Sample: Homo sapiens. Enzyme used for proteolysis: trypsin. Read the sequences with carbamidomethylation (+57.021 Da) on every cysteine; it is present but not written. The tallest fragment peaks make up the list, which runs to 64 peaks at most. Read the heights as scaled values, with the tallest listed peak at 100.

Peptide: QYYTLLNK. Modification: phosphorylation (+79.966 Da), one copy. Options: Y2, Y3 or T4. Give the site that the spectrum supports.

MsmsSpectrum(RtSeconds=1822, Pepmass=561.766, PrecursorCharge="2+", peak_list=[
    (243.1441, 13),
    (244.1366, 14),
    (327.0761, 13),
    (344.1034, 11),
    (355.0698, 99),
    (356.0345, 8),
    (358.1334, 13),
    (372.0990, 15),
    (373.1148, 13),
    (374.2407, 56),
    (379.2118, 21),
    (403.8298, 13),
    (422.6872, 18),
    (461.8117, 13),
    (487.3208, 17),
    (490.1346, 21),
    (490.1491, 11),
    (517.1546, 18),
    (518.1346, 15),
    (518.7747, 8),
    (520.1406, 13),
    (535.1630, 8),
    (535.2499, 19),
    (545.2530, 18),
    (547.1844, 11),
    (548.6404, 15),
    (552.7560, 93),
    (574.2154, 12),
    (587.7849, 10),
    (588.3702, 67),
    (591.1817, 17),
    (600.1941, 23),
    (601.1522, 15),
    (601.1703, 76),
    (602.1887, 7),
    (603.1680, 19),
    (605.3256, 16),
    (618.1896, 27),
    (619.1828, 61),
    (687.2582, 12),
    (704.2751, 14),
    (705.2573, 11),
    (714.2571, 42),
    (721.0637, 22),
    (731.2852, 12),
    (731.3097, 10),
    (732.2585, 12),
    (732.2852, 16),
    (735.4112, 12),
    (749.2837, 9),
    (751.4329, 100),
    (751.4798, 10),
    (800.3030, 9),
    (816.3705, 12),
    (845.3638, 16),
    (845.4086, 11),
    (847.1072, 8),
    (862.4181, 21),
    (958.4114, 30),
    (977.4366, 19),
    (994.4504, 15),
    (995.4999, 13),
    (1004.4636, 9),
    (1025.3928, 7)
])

Judged by b2 at 372.0990 and y6 at 751.4329, the fit is to Y2 and not to Y3. For b2 at 372.0990, y5 at 588.3702 and y6 at 751.4329, Y2 gives a match and placement on T4 gives none. The site is Y2, that is, QY(ph)YTLLNK.

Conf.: 0.99
Fragment assignments: 374.2407 = y3, 487.3208 = y4, 588.3702 = y5, 751.4329 = y6, 994.4504 = y7, 372.0990 = b2, 535.1630 = b3, 749.2837 = b5, 243.1441 = y2-H2O, 977.4366 = y7-NH3, 355.0698 = b2-NH3, 517.1546 = b3-H2O, 518.1346 = b3-NH3, 618.1896 = b4-H2O, 619.1828 = b4-NH3, 731.2852 = b5-H2O, 732.2585 = b5-NH3, 845.3638 = b6-NH3, 958.4114 = b7-H2O, 344.1034 = a2, 552.7560 = parent-H2O²⁺